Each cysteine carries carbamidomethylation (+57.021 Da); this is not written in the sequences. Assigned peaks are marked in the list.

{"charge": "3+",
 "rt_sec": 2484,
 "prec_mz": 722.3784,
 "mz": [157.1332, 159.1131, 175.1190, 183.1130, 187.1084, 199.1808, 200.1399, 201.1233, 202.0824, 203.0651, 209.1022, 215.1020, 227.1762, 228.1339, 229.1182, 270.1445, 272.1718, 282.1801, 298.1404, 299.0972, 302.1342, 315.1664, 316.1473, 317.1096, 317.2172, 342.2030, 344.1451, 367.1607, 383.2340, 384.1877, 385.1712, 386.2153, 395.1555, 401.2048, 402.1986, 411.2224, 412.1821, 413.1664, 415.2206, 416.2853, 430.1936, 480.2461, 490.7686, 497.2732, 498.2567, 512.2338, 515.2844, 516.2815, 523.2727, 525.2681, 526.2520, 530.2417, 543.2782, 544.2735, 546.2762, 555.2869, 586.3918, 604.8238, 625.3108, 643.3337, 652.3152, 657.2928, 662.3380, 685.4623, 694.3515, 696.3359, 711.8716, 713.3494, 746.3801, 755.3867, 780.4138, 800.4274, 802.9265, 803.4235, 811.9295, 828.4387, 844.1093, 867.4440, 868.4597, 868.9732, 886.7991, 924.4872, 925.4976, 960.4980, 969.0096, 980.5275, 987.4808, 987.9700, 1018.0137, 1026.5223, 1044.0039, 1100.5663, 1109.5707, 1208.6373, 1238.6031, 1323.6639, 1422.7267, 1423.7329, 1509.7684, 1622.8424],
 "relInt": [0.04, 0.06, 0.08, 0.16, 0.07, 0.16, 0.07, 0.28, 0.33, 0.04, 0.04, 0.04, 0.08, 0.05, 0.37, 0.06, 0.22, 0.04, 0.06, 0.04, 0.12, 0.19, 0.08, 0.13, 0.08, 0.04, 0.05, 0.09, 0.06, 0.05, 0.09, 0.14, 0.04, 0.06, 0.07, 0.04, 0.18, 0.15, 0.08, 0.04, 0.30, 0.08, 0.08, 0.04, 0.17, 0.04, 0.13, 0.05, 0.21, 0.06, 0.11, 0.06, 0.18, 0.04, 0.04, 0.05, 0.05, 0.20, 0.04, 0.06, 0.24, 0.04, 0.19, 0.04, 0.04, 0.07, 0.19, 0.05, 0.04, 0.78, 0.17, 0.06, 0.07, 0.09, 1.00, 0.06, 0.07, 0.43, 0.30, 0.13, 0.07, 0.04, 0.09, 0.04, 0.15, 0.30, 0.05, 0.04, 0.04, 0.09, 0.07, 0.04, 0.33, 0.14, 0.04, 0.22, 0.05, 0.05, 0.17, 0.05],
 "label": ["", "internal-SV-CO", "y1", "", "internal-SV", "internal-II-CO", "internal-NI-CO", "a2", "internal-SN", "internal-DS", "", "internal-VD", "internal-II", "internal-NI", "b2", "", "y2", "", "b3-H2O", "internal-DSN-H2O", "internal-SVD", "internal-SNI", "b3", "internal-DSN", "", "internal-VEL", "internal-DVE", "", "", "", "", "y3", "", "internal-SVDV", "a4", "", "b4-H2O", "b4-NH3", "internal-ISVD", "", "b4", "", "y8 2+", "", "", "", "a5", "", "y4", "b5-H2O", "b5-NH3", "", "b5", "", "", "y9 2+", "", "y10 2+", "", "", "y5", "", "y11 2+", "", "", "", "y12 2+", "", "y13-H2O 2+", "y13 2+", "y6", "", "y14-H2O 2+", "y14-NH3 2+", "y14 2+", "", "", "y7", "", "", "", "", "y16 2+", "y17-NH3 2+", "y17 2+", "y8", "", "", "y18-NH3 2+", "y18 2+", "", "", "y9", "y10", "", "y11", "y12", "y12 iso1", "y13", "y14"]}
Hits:
1) LDSNIISVDVELSKEHNPR, 0.99
Modified residues: none | Elemental formula: C92H153N27O33 | Mass error: +0.4 ppm | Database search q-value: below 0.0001 | Protein match: Ribosome hibernation promoting factor (hpf, Q0RR58) | Residues: 33-51 | Order not fixed by the main ion series: none

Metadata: The sample comes from Frankia alni ACN14a. Conditions of this sample: strain: ACN14a. Digest: trypsin. Source instrument: Q Exactive.